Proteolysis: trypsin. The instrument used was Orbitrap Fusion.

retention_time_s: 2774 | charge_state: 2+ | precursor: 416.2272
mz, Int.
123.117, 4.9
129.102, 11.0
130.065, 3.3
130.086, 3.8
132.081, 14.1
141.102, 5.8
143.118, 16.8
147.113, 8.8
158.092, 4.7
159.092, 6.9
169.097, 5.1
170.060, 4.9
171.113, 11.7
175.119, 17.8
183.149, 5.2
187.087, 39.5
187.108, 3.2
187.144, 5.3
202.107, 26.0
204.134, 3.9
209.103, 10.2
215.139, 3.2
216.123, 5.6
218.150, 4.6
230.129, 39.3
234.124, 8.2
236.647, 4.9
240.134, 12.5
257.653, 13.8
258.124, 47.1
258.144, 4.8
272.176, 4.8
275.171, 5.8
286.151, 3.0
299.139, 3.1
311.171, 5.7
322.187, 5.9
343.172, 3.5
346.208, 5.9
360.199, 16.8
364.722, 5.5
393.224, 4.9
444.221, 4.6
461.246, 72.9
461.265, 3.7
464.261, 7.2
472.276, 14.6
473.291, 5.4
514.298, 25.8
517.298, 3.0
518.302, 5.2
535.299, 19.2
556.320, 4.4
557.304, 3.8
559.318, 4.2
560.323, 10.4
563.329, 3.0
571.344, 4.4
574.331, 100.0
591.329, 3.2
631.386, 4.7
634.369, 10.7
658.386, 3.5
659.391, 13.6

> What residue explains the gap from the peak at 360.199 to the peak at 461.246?
Difference 101.047, in line with threonine (T) (residue mass 101.048).

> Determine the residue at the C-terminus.
It is arginine (R).

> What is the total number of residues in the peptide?
7 residues long.

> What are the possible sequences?
AWITGQR
Reliability: 0.99
Not ruled out: none found

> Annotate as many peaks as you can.
158.09: y_1-NH3; 159.09: imm W; 175.12: y_1; 187.14: IT-CO internal; 215.14: IT internal; 230.13: a_2; 258.12: b_2; 286.15: y_2-NH3; 343.17: y_3-NH3; 360.20: y_3; 444.22: y_4-NH3; 461.25: y_4; 556.32: y_5-H2O; 557.30: y_5-NH3; 574.33: y_5

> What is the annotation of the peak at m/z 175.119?
m/z 175.119 is identified as y_1, representing the last residue (R), charge 1+.

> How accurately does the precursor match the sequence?
Calculated m/z 416.2272 implies an error of 0.0 ppm.

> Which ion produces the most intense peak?
At m/z 574.331: y_5, corresponding to the last 5 residues (ITGQR), charge 1+.

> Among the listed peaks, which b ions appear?
b2.